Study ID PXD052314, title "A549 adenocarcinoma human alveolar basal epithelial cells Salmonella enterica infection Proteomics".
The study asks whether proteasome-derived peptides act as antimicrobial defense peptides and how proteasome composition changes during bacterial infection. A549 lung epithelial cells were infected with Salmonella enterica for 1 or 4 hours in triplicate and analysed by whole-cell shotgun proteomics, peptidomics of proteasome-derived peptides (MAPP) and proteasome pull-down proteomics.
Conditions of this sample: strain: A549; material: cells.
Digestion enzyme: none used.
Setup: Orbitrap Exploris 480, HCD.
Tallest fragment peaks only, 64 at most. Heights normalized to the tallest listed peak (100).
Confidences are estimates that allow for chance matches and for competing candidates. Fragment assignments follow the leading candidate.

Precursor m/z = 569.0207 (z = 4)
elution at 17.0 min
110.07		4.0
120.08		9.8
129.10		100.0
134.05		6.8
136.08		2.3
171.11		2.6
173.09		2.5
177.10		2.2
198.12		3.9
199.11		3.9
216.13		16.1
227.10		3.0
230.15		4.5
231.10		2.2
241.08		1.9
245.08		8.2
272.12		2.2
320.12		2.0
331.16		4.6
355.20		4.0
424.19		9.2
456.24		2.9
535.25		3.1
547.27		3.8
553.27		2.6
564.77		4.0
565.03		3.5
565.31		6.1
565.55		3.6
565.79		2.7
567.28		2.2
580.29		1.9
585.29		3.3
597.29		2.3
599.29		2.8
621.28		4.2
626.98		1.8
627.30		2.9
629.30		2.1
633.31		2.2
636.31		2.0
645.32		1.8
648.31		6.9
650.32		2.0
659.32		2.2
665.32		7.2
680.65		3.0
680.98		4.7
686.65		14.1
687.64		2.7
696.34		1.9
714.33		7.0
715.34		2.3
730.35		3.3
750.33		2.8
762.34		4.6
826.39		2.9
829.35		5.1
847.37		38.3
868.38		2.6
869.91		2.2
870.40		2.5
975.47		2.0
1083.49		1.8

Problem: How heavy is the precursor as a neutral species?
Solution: Mass (neutral) 2272.054 Da, computed as (m/z − 1.00728) × 4.

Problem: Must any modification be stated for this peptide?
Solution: Yes. Mods: oxidation on M9.

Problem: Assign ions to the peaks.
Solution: 134.05 is y1 +D | 621.28 is y5 | 750.33 is y6 +E | 847.37 is y7 +P | 424.19 is y7^2 | 975.47 is y8 +K | 645.32 is y11^2 +VNT | 762.34 is y13^2 +SM[Oxidation] | 826.39 is y14^2 +K | 869.91 is y15^2 +S | 580.29 is y15^3 | 629.30 is y16^3 +F | 648.31 is y17^3 +G | 686.65 is y18^3 +D | 216.13 is b2 +SK | 331.16 is b3 +D | 535.25 is b5 +GF | 599.29 is b11^2 | 245.08 is y2-H2O | 829.35 is y7-H2O | 636.31 is y11-H2O^2 | 730.35 is y13-CH4SO^2 | 198.12 is b2-H2O | 199.11 is b2-NH3 | 564.77 is precursor-NH3^4 | 227.10 is int PE | 230.15 is int TK | 231.10 is int TE | 320.12 is int DGF | 355.20 is int KPE | 456.24 is int TKPE | 585.29 is int PEKTE | 714.33 is int PEKTEE | 120.08 is immonium F

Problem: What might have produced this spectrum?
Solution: SKDGFSKSM[Oxidation]VNTKPEKTEED (confidence 99%)

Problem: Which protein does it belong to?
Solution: Hsp90 co-chaperone Cdc37 (CDC37, Q16543, Homo sapiens), residues 120 to 139.